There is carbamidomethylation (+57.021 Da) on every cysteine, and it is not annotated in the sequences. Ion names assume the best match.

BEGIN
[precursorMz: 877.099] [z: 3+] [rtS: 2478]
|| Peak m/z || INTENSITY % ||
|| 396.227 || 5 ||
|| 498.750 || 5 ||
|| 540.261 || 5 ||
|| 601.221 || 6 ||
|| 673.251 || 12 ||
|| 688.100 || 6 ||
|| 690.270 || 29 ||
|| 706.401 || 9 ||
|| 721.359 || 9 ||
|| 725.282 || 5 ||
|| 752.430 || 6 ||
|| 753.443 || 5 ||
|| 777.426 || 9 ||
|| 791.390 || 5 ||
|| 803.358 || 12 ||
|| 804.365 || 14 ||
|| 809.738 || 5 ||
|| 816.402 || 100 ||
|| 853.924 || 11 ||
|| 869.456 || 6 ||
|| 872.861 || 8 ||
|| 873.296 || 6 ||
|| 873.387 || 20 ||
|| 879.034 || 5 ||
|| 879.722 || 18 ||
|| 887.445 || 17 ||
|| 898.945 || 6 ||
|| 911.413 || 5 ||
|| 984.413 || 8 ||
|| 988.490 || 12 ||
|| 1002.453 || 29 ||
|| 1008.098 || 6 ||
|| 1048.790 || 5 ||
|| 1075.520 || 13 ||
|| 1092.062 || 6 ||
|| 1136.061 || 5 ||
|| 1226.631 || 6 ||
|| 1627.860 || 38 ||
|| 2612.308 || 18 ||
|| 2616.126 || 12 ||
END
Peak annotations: 816.402: y7, 1627.860: y15, 1002.453: b9, 690.270: b6, 887.445: y8, 1075.520: y10, 673.251: b6-NH3, 803.358: b7, 988.490: y9, 869.456: y16-H2O 2+
Proposed sequence: ADPENYIAQPTIQLSTAPCLVDGR - 90%
Elemental formula: C113H181N31O39S
Monoisotopic mass: 2628.2854 Da
Cleavages seen: 7 of 23
Protein: Circularly permuted ATP-grasp type 2 protein (CCNA_01674, A0A0H3C758)
Position in protein: 416-439
Taxon: Caulobacter vibrioides
Neutral mass: 2628.275 Da
Residues the ladder does not order: A1-Y6, A8-Q9, P10-L14, P18-R24

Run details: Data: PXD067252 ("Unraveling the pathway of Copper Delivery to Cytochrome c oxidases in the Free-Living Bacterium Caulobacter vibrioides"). Sampled organism(s): Caulobacter vibrioides NA1000. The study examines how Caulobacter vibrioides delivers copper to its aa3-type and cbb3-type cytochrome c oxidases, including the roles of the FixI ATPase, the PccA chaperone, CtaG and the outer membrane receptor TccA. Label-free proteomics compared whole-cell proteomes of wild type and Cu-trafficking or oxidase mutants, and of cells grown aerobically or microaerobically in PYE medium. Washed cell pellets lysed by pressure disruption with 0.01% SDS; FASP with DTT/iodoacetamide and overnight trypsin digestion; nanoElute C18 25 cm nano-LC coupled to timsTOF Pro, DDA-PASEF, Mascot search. The sample: strain: NA1000; material: whole cells. The proteins were cleaved with trypsin. The measurements were made on timsTOF Pro.